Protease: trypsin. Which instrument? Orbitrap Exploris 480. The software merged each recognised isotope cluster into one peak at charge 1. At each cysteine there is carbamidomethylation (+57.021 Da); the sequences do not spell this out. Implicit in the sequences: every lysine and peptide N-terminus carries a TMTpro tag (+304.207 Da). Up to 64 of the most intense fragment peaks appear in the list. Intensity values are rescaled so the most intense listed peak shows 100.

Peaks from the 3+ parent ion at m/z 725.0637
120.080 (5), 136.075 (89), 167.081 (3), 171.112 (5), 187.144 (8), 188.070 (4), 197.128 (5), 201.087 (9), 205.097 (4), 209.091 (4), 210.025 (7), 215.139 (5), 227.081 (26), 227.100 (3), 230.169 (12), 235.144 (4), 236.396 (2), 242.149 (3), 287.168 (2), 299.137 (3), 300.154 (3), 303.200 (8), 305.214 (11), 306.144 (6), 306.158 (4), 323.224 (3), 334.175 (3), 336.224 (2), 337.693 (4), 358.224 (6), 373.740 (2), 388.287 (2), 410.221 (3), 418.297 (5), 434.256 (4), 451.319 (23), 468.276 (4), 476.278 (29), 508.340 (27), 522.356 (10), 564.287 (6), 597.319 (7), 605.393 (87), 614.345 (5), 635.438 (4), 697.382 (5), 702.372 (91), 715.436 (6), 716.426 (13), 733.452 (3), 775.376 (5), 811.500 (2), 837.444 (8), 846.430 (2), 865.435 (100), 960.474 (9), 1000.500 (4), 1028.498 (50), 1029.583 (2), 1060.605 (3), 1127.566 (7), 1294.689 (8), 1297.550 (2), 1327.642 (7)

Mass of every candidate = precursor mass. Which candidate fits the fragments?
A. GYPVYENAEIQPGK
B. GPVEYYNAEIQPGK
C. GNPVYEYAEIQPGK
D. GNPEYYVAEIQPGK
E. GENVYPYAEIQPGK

The answer is D.

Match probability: 0.99
Marked peaks: 136.075 immonium Y | 171.112 int VA | 201.087 int AE | 209.091 int PE-H2O | 227.100 int PE | 242.149 int IQ | 300.154 int VAE | 303.200 y3²⁺ | 305.214 tag ion | 334.175 int YVA | 451.319 y1 | 476.278 b2 | 508.340 y2 | 605.393 y3 | 702.372 b4 | 715.436 y4-H2O | 716.426 y4-NH3 | 733.452 y4 | 837.444 a5 | 865.435 b5 | 1000.500 a6 | 1028.498 b6 | 1029.583 y7-NH3 | 1127.566 b7 | 1327.642 b9